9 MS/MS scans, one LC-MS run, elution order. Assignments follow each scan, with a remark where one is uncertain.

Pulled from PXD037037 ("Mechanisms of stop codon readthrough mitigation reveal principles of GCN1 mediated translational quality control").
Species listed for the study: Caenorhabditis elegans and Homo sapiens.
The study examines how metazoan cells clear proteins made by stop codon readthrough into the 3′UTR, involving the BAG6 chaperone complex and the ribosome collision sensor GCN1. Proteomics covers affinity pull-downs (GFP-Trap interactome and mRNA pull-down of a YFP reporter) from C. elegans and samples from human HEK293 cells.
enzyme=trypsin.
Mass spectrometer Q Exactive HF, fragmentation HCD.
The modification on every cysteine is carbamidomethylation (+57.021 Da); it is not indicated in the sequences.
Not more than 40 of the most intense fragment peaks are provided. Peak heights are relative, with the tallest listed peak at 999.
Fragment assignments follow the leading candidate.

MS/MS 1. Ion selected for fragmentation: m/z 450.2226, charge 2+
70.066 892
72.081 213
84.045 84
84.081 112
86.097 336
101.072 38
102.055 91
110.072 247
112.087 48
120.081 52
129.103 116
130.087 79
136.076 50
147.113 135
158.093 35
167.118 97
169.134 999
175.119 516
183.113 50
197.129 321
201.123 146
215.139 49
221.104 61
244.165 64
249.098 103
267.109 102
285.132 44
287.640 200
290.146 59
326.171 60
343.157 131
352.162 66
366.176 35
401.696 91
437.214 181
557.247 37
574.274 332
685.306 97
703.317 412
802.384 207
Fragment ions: 70.066 (imm. P) | 72.081 (imm. V) | 84.045 (imm. E-H2O) | 102.055 (imm. E) | 110.072 (imm. H) | 112.087 (imm. R-NH3) | 120.081 (imm. F) | 158.093 (y1-NH3) | 169.134 (a2) | 175.119 (y1) | 197.129 (b2) | 249.098 (int(EH-H2O)) | 267.109 (int(EH)) | 285.132 (int(HF)) | 287.640 (y4++) | 290.146 (y2) | 326.171 (b3) | 343.157 (y5-H2O++) | 352.162 (y5++) | 366.176 (int(VEH)) | 401.696 (y6++) | 437.214 (y3) | 557.247 (y4-NH3) | 574.274 (y4) | 685.306 (y5-H2O) | 703.317 (y5) | 802.384 (y6)
Call: PVEHFDR (confidence 99%)
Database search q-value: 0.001; From protein: ATP synthase subunit d, mitochondrial (atp-5, Q17763); Protein positions: 132-138

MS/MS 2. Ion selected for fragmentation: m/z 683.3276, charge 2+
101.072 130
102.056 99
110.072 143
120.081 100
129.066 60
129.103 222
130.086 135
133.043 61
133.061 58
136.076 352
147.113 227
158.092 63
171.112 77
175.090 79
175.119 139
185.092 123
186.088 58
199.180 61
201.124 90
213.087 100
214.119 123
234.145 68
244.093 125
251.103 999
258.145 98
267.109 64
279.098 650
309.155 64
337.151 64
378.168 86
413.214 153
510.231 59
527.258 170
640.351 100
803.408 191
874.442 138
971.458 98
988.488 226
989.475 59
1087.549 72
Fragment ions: 102.056 (imm. E) | 110.072 (imm. H) | 129.103 (y1-H2O) | 130.086 (y1-NH3) | 136.076 (imm. Y) | 147.113 (y1) | 158.092 (int(NA-CO)) | 186.088 (int(NA)) | 214.119 (int(VN)) | 251.103 (a2) | 258.145 (y2-H2O) | 267.109 (int(HE)) | 279.098 (b2) | 378.168 (b3) | 413.214 (y3) | 510.231 (y4-NH3) | 527.258 (y4) | 803.408 (y6) | 874.442 (y7) | 971.458 (y8-NH3) | 988.488 (y8) | 1087.549 (y9)
Call: DYVNAYINHEK (confidence 99%)
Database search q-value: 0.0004; From protein: Delta(3),Delta(2)-enoyl-CoA isomerase (ech-4, Q09603); Protein positions: 217-227

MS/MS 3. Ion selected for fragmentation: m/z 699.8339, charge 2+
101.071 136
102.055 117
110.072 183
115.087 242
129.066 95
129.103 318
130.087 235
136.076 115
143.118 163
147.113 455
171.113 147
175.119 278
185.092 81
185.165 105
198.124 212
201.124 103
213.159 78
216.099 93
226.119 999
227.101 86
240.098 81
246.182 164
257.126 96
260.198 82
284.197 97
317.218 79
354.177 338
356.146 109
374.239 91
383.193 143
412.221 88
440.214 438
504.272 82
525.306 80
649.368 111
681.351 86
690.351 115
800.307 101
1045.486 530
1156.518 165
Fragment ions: 101.071 (imm. Q) | 102.055 (imm. E) | 129.103 (y1-H2O) | 130.087 (y1-NH3) | 147.113 (y1) | 198.124 (a2) | 226.119 (b2) | 227.101 (int(PE)) | 246.182 (y2) | 257.126 (int(QQ)) | 354.177 (b3) | 356.146 (int(PEE)) | 504.272 (y4) | 690.351 (y5) | 800.307 (int(PEEWEE)) | 1045.486 (y8) | 1156.518 (y9-NH3)
Call: PQQPEEWEEVK (confidence 99%)
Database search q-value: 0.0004; From protein: La-related protein 1 (larp-1, D5MCN2); Protein positions: 707-717

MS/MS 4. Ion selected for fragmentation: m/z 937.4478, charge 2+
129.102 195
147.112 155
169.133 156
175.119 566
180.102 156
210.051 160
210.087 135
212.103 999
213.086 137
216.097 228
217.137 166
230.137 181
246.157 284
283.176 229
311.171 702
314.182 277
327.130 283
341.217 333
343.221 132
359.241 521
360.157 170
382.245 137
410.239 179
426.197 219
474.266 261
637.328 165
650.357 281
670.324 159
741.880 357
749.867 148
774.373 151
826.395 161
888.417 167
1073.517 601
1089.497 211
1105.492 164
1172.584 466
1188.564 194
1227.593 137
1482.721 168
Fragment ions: 175.119 (y1) | 246.157 (y2) | 359.241 (y3) | 474.266 (y4) | 637.328 (y5) | 749.867 (y13++) | 1073.517 (y9) | 1172.584 (y10)
Call: IM[+15.9949]DP[+15.9949]NVVGQNHYDIAR (confidence 25%)

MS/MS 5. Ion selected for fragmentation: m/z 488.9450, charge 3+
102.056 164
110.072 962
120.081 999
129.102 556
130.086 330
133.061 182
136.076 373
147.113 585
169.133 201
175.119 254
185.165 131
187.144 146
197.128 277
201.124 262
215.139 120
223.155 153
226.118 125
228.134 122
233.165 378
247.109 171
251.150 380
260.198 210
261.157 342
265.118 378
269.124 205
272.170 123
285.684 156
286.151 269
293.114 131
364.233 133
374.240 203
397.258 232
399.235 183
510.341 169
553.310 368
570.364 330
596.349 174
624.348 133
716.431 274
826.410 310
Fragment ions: none made
Call: no confident match

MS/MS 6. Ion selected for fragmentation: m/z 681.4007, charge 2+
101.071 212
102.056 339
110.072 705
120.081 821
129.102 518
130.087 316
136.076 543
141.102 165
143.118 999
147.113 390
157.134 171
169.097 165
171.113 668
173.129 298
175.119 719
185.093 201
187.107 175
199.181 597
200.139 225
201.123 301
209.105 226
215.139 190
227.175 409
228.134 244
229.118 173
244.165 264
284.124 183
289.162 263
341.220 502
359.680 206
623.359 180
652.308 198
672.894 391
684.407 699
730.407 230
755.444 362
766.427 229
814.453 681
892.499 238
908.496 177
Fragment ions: 102.056 (imm. E) | 110.072 (imm. H) | 175.119 (y1) | 199.181 (a2) | 227.175 (b2) | 341.220 (b3) | 684.407 (y6) | 755.444 (y7) | 908.496 (y8)
Call: LINLH[+15.9949]APAEVLR (confidence 75%)

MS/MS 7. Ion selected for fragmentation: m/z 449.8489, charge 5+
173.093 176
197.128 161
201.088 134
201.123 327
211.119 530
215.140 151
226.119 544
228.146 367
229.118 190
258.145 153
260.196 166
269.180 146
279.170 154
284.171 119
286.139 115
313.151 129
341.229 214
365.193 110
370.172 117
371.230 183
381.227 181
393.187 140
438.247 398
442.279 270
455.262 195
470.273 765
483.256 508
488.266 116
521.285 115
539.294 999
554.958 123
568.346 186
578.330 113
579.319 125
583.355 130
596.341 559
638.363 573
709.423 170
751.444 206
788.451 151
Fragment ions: 211.119 (b2-NH3) | 228.146 (b2) | 260.196 (y2) | 341.229 (b3) | 371.230 (y3-NH3) | 442.279 (a4) | 470.273 (b4) | 583.355 (b5) | 788.451 (y7)
Call: ARLELAEAHNTIHSLEAQLK selected as M+1 (confidence 85%)
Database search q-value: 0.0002; From protein: Moesin/ezrin/radixin homolog 1 (erm-1, G5EGU8); Protein positions: 358-377

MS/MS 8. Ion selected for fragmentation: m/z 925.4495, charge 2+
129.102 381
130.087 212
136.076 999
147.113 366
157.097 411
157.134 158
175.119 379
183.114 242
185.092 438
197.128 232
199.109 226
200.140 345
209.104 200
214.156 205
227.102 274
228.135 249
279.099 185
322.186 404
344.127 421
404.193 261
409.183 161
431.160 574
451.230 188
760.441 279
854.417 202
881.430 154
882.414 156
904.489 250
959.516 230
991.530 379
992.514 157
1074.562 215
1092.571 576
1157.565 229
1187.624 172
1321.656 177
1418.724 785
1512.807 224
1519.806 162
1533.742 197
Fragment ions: 157.097 (a2) | 175.119 (y1) | 185.092 (b2) | 199.109 (int(PT)) | 322.186 (y2) | 344.127 (int(PMD)) | 431.160 (b4) | 451.230 (y3) | 760.441 (y6) | 881.430 (y16++) | 904.489 (y8) | 991.530 (y9) | 1074.562 (y10-H2O) | 1092.571 (y10) | 1321.656 (y12) | 1418.724 (y13) | 1533.742 (y14)
Call: SPMDPTQTSGSPLVEFR selected as M+1 (confidence 99%)
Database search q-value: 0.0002; From protein: Calponin-homology (CH) domain-containing protein (aspm-1, O17666); Protein positions: 819-835

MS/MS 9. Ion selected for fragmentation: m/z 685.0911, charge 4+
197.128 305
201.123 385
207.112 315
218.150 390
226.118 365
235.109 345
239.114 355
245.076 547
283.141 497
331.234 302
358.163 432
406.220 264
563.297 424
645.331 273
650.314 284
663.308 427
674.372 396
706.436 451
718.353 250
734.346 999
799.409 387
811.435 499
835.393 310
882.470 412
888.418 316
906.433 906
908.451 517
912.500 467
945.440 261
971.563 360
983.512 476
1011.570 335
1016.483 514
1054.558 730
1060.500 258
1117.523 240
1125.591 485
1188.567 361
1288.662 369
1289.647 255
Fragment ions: 201.123 (y2-NH3) | 207.112 (int(AY-CO)) | 218.150 (y2) | 226.118 (b3-H2O) | 235.109 (int(AY)) | 283.141 (int(PGQ)) | 331.234 (y3) | 406.220 (y7++) | 563.297 (y11++) | 674.372 (y6) | 718.353 (y13++) | 811.435 (y7) | 882.470 (y8) | 888.418 (b8-H2O) | 906.433 (b8) | 983.512 (y9) | 1054.558 (y10) | 1060.500 (b10) | 1125.591 (y11) | 1188.567 (b11) | 1288.662 (y12)
Call: ATAYDRLDPGQIM[+15.9949]YAATAHDLDLAK selected as M+1 (confidence 99%)
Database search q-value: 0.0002; From protein: Piezo-type mechanosensitive ion channel component 1 (pezo-1, A0A061ACU2); Protein positions: 1430-1454